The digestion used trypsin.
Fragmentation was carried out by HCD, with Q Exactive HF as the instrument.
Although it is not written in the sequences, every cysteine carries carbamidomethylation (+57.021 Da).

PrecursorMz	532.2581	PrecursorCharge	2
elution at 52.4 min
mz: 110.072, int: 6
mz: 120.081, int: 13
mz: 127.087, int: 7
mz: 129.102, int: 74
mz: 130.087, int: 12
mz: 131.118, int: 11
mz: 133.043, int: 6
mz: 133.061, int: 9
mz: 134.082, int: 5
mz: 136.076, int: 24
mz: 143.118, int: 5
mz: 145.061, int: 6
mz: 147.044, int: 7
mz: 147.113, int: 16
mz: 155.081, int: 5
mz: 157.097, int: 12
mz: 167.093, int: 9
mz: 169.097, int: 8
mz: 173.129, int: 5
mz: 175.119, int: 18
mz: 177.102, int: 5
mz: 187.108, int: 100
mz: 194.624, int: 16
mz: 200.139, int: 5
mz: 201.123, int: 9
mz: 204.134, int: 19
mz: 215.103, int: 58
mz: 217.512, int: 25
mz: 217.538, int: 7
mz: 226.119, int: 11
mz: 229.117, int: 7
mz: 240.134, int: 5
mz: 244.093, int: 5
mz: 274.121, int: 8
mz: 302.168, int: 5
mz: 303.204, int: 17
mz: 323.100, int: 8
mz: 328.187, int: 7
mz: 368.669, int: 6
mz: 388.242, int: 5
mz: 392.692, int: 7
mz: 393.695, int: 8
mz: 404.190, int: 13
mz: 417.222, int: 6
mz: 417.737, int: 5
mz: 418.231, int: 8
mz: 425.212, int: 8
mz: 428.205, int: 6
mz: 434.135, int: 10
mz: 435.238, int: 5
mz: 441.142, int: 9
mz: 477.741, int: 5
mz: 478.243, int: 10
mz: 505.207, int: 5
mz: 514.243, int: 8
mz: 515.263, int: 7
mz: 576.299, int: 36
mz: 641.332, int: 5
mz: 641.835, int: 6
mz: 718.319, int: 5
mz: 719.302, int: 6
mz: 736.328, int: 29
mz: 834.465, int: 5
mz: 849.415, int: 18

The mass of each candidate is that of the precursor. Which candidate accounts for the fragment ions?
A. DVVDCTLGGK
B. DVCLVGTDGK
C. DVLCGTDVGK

Select C (DVLCGTDVGK). How many b and y ions match? 5 for A, 6 for B and 11 for C.

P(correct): 99%
Matched peaks:
m/z 147.113: y1
m/z 204.134: y2
m/z 303.204: y3
m/z 418.231: y4
m/z 576.299: y6
m/z 736.328: y7
m/z 368.669: y7^2
m/z 849.415: y8
m/z 425.212: y8^2
m/z 215.103: b2
m/z 328.187: b3
m/z 129.102: y1-H2O
m/z 130.087: y1-NH3
m/z 718.319: y7-H2O
m/z 719.302: y7-NH3
m/z 187.108: a2
m/z 157.097: internal VG
m/z 274.121: internal LC
m/z 434.135: internal CGTD
m/z 133.043: C(cam) immonium